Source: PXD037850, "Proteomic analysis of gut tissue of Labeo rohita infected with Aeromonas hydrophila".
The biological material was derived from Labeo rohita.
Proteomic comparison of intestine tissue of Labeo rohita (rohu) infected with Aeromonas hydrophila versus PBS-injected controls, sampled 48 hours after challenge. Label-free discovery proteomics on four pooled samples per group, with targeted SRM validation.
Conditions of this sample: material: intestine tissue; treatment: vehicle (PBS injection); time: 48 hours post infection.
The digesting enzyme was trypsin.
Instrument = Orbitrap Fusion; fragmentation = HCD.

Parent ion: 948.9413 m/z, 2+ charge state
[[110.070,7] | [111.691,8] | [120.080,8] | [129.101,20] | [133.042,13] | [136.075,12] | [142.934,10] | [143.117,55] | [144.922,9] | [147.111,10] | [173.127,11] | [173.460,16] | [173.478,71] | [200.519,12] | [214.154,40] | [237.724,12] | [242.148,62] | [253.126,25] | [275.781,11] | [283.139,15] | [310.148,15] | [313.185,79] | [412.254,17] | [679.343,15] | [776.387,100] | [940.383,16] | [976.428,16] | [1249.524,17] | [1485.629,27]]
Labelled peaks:
y1 +K	147.111
y6	679.343
y7 +P	776.387
y13	1485.629
b2 +(cam)-IA	242.148
b3 +A	313.185
b4 +V	412.254
y1-H2O	129.101
a1	143.117
a2	214.154
Imm-F	120.080
Imm-C(cam)	133.042
Imm-Y	136.075
Candidate sequences:
1) (cam)-IAAVGTEDFC(cam)PPGYNTK | 40%